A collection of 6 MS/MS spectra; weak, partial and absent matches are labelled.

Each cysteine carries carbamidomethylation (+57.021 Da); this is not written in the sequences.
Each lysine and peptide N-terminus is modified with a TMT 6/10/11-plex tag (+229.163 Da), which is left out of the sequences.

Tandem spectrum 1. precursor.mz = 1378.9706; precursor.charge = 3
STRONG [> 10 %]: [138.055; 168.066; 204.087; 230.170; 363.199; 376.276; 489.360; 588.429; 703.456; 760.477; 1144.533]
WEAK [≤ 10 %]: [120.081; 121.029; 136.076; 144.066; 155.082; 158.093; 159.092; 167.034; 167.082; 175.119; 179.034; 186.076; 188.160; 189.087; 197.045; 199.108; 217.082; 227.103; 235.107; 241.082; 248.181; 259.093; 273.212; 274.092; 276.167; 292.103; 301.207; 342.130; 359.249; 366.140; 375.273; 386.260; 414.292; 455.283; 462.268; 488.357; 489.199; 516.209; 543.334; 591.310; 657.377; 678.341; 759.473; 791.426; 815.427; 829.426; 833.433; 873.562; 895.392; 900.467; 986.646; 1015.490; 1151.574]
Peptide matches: unidentified

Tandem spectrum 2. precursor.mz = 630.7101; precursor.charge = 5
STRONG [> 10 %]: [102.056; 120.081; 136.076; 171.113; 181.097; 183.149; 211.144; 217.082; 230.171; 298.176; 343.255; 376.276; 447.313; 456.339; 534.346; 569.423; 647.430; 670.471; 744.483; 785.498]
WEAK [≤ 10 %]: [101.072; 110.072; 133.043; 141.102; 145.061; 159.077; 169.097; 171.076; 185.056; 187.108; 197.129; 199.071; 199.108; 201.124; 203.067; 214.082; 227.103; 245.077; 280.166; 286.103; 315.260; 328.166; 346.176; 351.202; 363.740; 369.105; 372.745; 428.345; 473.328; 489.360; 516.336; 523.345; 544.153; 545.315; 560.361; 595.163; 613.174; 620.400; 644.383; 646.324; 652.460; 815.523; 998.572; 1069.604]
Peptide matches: no confident match

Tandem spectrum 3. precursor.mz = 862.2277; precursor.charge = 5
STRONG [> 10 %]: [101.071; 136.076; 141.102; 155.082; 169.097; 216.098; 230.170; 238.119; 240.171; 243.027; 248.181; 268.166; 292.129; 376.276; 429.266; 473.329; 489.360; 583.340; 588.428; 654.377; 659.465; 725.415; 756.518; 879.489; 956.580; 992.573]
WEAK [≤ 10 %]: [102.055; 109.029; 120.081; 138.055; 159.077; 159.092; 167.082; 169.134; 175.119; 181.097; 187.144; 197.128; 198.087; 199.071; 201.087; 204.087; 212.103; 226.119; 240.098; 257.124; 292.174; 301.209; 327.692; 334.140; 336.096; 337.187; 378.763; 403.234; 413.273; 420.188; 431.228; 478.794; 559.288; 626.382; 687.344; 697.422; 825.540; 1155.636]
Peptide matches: unknown

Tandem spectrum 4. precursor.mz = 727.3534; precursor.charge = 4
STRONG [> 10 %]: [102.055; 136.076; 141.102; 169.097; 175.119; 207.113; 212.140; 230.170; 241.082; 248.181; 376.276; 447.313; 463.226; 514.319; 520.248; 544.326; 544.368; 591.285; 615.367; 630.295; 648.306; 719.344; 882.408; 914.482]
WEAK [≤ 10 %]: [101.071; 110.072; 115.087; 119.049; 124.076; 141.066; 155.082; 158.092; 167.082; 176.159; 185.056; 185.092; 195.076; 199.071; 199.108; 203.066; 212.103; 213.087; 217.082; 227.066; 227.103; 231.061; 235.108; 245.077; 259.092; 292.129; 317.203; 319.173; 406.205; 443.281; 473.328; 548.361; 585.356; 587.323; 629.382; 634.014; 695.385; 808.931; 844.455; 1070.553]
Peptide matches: unassigned

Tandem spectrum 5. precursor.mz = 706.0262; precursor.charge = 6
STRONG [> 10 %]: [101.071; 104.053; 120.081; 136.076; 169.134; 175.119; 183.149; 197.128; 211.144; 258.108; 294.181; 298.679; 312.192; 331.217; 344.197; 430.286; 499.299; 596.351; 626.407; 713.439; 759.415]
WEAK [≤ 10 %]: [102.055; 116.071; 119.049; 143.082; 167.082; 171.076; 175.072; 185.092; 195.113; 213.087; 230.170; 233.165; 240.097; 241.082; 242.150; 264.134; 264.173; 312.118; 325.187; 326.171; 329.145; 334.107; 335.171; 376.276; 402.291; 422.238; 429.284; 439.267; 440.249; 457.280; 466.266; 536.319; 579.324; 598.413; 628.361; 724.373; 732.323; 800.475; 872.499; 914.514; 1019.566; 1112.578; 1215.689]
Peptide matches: unassigned

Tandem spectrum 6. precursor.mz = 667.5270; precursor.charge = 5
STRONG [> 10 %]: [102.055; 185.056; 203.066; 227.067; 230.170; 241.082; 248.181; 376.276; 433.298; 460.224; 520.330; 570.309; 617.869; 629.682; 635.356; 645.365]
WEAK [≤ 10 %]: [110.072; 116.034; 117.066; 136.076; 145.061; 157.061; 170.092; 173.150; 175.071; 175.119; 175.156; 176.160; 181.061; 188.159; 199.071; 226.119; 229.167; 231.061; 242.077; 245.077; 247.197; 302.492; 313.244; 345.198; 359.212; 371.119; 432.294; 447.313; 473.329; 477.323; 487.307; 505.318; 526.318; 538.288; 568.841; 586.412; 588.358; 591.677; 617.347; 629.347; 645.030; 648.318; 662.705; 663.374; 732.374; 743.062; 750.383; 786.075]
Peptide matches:
  DDEEKPKIEDVGS(ph)DEEDDSGK selected as M+1 - very high
Chemical formula: C125[13C]16H227N28[15N]4O57P
Peak assignments:
376.28: y(1) +K
433.30: y(2) +G
520.33: y(3) +S
635.36: y(4) +D
750.38: y(5) +D
345.20: b(1) +D
460.22: b(2) +D
538.29: b(5)^2 +EEK
629.68: b(10)^3
662.71: b(11)^3 +V
617.35: y(4)-18
732.37: y(5)-18
117.07: internal SG-28
145.06: internal SG
175.07: internal DS-28
185.06: internal DS-18
203.07: internal DS
227.07: internal DE-18
231.06: internal DD
245.08: internal DE
487.31: internal EK
102.06: immonium E
230.17: tag ion

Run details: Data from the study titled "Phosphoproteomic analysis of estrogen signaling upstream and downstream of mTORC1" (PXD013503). Species sampled: Homo sapiens. Spectra from Q Exactive.